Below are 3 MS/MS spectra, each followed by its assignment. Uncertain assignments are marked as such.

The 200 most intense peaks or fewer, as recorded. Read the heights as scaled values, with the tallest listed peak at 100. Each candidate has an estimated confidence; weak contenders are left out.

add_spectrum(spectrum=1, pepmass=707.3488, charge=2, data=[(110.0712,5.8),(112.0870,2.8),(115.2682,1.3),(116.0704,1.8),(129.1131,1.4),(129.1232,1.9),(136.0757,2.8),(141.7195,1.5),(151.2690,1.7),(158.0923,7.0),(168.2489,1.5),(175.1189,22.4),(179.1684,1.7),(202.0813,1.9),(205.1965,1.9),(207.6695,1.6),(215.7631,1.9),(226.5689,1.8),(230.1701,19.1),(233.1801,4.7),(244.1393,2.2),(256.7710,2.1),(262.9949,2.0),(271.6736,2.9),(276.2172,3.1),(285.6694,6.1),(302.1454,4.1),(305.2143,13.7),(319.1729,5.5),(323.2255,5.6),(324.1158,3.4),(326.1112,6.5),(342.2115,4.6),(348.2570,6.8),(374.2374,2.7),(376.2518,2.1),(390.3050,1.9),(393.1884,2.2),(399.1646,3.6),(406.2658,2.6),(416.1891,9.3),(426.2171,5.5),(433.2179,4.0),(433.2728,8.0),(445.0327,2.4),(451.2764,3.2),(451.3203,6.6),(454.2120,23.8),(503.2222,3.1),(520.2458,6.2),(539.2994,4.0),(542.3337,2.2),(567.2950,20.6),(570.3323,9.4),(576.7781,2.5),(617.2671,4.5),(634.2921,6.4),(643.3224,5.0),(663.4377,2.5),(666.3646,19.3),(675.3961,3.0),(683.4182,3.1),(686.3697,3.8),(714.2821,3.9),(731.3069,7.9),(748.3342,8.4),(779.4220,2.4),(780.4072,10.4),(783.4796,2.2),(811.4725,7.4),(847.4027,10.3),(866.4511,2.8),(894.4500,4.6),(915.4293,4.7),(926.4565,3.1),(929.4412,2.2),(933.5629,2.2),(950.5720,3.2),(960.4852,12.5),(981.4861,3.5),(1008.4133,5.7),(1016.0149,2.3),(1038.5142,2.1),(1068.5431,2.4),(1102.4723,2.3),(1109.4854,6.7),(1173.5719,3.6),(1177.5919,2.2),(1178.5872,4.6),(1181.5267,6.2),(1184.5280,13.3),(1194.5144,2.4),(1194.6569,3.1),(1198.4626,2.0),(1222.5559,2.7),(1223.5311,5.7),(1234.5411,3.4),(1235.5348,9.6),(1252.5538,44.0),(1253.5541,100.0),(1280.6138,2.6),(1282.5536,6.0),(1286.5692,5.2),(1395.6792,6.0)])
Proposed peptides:
  [+304.2071]-C[+45.9877]IVNNSNGSR (90%)
Annotated peaks:
- y1+, 175.1189
- y3+, 319.1729
- y4+, 433.2179
- y5+, 520.2458
- y6+, 634.2921
- y7+, 748.3342
- y8+, 847.4027
- y9+, 960.4852
- b1+, 454.2120
- b2+, 567.2950
- b3+, 666.3646
- b4+, 780.4072
- b5+, 894.4500
- b6+, 981.4861
- y1-NH3+, 158.0923
- y2-H2O+, 244.1393
- y3-NH3+, 302.1454
- y4-NH3+, 416.1891
- y5-NH3+, 503.2222
- y6-NH3+, 617.2671
- y7-NH3+, 731.3069
- b9-NH3+, 1222.5559
- a1+, 426.2171
- a2+, 539.2994
- a5+, 866.4511
- R-NH3 immonium, 112.0870
- R immonium, 129.1131
- whole tag, 305.2143

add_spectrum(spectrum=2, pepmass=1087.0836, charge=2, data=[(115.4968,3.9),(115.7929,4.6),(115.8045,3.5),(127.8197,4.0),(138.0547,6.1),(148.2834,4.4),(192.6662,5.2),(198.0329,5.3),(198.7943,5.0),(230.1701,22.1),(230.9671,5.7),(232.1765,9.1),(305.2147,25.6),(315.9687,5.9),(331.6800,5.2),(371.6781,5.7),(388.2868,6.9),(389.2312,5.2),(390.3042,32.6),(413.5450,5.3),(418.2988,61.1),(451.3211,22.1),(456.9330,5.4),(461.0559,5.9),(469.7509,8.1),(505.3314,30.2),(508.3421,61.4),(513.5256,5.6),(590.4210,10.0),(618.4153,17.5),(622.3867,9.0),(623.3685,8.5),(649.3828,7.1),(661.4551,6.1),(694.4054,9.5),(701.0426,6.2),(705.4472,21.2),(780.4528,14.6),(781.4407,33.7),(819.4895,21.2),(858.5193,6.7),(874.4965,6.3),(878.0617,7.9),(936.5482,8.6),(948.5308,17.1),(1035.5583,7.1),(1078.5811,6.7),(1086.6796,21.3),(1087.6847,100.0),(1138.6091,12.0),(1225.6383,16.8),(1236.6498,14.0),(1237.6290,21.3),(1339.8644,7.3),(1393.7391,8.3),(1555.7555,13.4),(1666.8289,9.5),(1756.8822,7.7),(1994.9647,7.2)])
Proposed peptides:
  [+304.2071]-ISLSNESSN[+0.9840]GVSANGK[+304.2071] (55%)
  [+304.2071]-ISLSNESSNGVSAN[+0.9840]GK[+304.2071] (45%)
Same sequence; the site is what is uncertain.
Annotated peaks for the leading candidate:
- y1+, 451.3211
- y2+, 508.3421
- y3+, 622.3867
- y5+, 780.4528
- y7+, 936.5482
- y9+, 1138.6091
- y10+, 1225.6383
- y13+, 1555.7555
- b1+, 418.2988
- b2+, 505.3314
- b3+, 618.4153
- b4+, 705.4472
- b5+, 819.4895
- b6+, 948.5308
- b7+, 1035.5583
- b9+, 1237.6290
- a1+, 390.3042
- a3+, 590.4210
- prec-NH3++, 1078.5811
- whole tag, 305.2147

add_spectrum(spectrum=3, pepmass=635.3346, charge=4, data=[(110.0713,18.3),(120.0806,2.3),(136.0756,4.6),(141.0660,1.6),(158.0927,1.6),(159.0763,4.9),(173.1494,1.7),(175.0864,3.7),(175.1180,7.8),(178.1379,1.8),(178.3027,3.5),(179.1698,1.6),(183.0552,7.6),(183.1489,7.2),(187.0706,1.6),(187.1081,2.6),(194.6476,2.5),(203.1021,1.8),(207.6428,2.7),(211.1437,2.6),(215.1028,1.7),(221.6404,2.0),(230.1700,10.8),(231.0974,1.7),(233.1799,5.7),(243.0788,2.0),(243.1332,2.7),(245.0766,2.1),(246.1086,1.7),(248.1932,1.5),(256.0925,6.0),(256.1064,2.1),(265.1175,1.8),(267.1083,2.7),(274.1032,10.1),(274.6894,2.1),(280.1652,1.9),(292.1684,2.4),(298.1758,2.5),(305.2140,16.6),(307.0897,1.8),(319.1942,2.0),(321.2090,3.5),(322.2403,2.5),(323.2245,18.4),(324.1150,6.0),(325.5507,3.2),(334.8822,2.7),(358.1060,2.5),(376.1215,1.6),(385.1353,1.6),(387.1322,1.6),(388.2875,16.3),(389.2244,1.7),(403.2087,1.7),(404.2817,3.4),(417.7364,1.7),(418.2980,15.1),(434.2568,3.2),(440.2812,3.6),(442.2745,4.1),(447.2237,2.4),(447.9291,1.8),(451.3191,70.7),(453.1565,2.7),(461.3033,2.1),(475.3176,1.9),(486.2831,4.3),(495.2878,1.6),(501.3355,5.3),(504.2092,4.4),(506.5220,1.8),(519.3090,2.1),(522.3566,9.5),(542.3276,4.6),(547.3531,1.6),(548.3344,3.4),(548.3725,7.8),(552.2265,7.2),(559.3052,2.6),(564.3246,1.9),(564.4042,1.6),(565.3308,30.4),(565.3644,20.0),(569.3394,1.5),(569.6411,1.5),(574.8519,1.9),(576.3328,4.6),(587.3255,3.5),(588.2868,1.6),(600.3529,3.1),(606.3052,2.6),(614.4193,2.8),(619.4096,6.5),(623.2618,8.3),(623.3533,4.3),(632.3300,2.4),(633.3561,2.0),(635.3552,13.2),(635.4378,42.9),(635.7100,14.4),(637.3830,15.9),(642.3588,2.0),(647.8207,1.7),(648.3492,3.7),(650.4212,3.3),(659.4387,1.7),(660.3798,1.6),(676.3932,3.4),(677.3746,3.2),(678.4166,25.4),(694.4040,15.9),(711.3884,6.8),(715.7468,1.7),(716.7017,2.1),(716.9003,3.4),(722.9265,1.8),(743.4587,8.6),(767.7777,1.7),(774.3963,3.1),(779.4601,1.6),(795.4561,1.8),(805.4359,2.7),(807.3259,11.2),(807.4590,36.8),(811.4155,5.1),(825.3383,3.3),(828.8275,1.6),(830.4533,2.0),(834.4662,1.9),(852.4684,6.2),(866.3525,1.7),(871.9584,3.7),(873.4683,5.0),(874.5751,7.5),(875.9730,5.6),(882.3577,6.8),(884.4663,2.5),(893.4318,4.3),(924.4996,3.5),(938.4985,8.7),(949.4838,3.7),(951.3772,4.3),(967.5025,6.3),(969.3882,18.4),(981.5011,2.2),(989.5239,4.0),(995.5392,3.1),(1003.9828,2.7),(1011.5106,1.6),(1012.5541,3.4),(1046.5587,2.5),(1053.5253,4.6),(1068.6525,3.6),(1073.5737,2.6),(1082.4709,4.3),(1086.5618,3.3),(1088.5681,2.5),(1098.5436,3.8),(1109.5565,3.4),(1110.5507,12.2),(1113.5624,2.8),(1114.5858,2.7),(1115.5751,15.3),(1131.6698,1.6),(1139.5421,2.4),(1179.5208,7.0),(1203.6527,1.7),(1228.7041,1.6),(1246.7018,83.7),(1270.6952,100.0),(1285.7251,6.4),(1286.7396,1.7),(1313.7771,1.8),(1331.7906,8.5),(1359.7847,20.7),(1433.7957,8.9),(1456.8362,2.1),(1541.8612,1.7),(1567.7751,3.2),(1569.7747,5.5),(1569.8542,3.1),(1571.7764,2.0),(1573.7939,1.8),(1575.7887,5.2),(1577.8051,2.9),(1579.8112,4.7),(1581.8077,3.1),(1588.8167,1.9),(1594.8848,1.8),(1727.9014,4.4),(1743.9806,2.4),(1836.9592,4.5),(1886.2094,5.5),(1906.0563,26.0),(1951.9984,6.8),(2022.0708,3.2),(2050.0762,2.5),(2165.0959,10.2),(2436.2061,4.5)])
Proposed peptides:
  [+304.2071]-HK[+304.2071]QEDIPISGW[+15.9949]AVEC[+45.9877]R (40%)
Annotated peaks:
- y1+, 175.1180
- y2+, 324.1150
- y3+, 453.1565
- y4+, 552.2265
- y5+, 623.2618
- y6+, 825.3383
- y7+, 882.3577
- y8+, 969.3882
- y9+, 1082.4709
- y10+, 1179.5208
- b1+, 442.2745
- b1++, 221.6404
- b2+, 874.5751
- b3+++, 334.8822
- b4+, 1131.6698
- b5+, 1246.7018
- b6+, 1359.7847
- b7+, 1456.8362
- b7+++, 486.2831
- y1-NH3+, 158.0927
- y2-NH3+, 307.0897
- y6-H2O+, 807.3259
- y8-H2O+, 951.3772
- a6+, 1331.7906
- internal PIS-H2O, 280.1652
- internal PIS, 298.1758
- internal K[+304.2071]QED, 805.4359
- H immonium, 110.0713
- whole tag, 305.2140

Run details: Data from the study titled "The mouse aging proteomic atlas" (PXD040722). This sample is of Mus musculus origin. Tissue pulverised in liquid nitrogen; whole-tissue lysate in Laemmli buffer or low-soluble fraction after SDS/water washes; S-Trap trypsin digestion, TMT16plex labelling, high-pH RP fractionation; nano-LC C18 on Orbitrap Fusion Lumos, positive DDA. The digestion used trypsin. Note that the instrument was Orbitrap Fusion Lumos.